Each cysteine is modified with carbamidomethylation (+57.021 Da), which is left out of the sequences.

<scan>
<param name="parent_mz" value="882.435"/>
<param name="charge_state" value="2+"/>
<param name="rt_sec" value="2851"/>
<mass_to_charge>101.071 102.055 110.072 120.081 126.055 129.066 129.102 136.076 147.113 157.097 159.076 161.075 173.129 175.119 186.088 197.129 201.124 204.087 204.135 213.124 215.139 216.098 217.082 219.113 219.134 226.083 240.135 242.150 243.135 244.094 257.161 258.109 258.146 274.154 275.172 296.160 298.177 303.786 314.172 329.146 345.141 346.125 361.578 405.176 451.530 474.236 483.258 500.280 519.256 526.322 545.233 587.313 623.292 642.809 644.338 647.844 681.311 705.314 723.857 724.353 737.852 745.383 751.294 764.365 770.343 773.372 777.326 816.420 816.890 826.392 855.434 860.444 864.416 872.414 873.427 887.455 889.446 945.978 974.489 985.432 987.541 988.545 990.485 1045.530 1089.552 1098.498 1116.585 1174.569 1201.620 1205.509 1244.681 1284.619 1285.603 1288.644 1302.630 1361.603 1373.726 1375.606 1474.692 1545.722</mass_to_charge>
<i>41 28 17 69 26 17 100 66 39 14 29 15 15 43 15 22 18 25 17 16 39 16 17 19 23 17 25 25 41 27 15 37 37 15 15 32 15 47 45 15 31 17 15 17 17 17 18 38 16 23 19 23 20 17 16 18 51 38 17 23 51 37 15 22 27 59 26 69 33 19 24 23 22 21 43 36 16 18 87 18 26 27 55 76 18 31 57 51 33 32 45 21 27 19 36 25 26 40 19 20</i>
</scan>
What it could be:
  EIAFQEASAATGSPIDR with an M+1 precursor: good
Modified residues: none
Elemental formula: C75H119N21O28
Calculated monoisotopic mass: 1761.8533 Da
Cleavages seen: 13 of 16
Measured neutral mass: 1762.855 Da (M+1 peak)
Fragment ions: 101.071: imm(Q); 102.055: a(1); 120.081: imm(F); 175.119: y(1); 215.139: a(2); 243.135: b(2); 296.160: b(3)-H2O; 298.177: internal SPI; 314.172: b(3); 329.146: internal QEA; 405.176: internal FQE; 483.258: y(4)-NH3; 500.280: y(4); 587.313: y(5); 642.809: y(13)-H2O(2+); 644.338: y(6); 745.383: y(7); 816.420: y(8); 873.427: p-NH3(2+); 887.455: y(9); 974.489: y(10); 1045.530: y(11); 1174.569: y(12); 1284.619: y(13)-H2O; 1285.603: y(13)-NH3; 1302.630: y(13)

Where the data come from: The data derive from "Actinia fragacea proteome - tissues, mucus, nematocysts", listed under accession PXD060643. The sample originates from Actinia fragacea. The sample: extract: SDT buffer protein extract, trypsin digest. The proteins had been digested by trypsin. For these measurements the instrument was Q Exactive HF and fragmentation was done by HCD.